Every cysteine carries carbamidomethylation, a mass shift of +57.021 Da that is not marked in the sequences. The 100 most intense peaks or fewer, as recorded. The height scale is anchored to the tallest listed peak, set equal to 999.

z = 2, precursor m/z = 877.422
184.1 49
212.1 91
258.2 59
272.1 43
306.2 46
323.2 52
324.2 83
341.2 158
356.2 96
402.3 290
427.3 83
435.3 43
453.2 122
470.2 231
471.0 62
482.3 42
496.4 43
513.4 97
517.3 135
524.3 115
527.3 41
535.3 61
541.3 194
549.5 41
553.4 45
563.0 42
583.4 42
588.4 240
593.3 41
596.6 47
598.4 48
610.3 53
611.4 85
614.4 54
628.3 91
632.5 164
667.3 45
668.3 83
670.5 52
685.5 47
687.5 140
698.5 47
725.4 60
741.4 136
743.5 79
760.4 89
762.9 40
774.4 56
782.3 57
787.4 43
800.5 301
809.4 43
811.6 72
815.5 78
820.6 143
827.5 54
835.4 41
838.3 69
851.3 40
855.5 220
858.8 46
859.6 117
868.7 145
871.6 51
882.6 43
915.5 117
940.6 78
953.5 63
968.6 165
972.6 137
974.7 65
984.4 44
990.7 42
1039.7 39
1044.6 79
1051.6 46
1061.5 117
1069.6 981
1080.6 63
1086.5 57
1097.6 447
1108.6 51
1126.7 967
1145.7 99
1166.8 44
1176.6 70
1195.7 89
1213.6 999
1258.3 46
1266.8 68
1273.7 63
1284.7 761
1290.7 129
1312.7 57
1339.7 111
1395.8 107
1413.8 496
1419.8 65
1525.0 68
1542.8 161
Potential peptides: {"NPEEASGPGDLVADGGLR": "confident, 99%"}
Intensity explained: 63% | Bond coverage: 14 of 17 | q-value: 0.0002 | Order taken from the database: G15-R18
Assignments: 212.1 b2, 323.2 b3-H2O, 324.2 b3-NH3, 341.2 b3, 402.3 y4, 453.2 b4-NH3, 470.2 b4, 517.3 y5, 524.3 b5-NH3, 535.3 y11++, 541.3 b5, 588.4 y6, 610.3 b6-H2O, 611.4 b6-NH3, 628.3 b6, 667.3 b7-H2O, 668.3 b7-NH3, 670.5 y7-NH3, 685.5 b7, 687.5 y7, 782.3 b8, 800.5 y8, 820.6 y17++, 868.7 precursor-H2O++, 915.5 y9, 972.6 y10, 1051.6 y11-H2O, 1069.6 y11, 1108.6 y12-H2O, 1126.7 y12, 1195.7 y13-H2O, 1213.6 y13, 1266.8 y14-H2O, 1284.7 y14, 1395.8 y15-H2O, 1413.8 y15, 1542.8 y16

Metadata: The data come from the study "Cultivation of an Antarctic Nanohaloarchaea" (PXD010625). Sample details: run type: fraction series; organism: Candidatus Nanohaloarchaeum antarcticus with Halorubrum lacusprofundi (enrichment co-culture); material: cells (whole cell protein extract); extract: SDS-PAGE gel slice, in-gel trypsin digest; fraction: gel slice 95-175 kDa. The proteins had been digested by trypsin. Analysis was carried out on Orbitrap Fusion Lumos. Fragment masses are of low resolution, good to about 0.5 m/z.